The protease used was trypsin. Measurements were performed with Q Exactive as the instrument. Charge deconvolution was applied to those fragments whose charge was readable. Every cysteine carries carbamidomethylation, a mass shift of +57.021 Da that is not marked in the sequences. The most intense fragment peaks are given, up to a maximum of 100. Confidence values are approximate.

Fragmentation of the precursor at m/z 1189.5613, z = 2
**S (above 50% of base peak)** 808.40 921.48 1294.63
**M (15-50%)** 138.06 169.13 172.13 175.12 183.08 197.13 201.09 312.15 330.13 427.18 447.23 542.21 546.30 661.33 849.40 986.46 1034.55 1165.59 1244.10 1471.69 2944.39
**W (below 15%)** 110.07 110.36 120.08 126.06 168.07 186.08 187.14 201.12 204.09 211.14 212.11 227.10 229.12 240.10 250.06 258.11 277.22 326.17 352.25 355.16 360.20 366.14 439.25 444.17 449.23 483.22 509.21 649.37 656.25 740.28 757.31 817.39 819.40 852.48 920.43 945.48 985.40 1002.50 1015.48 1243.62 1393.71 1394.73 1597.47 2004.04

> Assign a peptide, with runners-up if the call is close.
{"EVPVDDDNTVEMIIFDVSGQR": "99%"}

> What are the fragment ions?
921.48 (y8+) | 808.40 (y7+) | 1294.63 (y11+) | 447.23 (y4+) | 546.30 (y5+) | 175.12 (y1+) | 427.18 (int PVDD) | 330.13 (int VDD) | 661.33 (y6+) | 1034.55 (y9+) | 169.13 (int VP-CO) | 312.15 (int PVD) | 197.13 (int VP) | 542.21 (int PVDDD) | 1165.59 (y10+) | 201.12 (a2+) | 360.20 (y3+) | 326.17 (b3+) | 1393.71 (y12+) | 229.12 (b2+) | 985.40 (b9+) | 656.25 (int PVDDDN) | 120.08 (immonium F)

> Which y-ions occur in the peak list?
y1, y3, y4, y5, y6, y7, y8, y9, y10, y11 and y12.